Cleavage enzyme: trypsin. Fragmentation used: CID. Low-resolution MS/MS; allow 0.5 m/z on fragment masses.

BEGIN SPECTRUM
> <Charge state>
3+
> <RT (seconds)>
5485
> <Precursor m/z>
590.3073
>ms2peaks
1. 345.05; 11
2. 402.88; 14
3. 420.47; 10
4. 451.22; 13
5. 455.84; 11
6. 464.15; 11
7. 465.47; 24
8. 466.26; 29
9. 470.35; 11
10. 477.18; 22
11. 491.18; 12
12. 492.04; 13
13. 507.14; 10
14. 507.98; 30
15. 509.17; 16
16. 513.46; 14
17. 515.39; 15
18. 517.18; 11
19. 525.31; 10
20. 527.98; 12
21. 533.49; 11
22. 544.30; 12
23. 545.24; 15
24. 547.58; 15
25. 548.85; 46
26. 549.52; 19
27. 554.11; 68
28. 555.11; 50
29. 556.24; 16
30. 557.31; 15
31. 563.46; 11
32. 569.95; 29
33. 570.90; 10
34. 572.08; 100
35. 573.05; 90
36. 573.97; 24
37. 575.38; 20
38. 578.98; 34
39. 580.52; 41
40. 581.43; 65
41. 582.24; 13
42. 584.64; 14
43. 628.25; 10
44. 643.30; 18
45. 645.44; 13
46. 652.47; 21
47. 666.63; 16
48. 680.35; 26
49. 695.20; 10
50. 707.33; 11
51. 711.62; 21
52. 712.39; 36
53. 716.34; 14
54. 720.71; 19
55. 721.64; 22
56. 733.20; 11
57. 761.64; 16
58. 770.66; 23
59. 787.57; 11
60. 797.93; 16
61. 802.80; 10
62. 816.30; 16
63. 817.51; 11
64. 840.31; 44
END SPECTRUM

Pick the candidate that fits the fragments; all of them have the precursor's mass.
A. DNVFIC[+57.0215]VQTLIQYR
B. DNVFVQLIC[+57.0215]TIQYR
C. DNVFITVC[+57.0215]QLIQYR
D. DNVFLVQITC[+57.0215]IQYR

DNVFVQLIC[+57.0215]TIQYR, listed as B.

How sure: firm, 99%
Annotation: b8^2 465.47, y3 466.26, y7^2 477.18, b9^2 545.24, b5 575.38, b11^2 652.47, y5 680.35, b12^2 716.34, y12^2 770.66, b13^2 797.93, b7 816.30, y6 840.31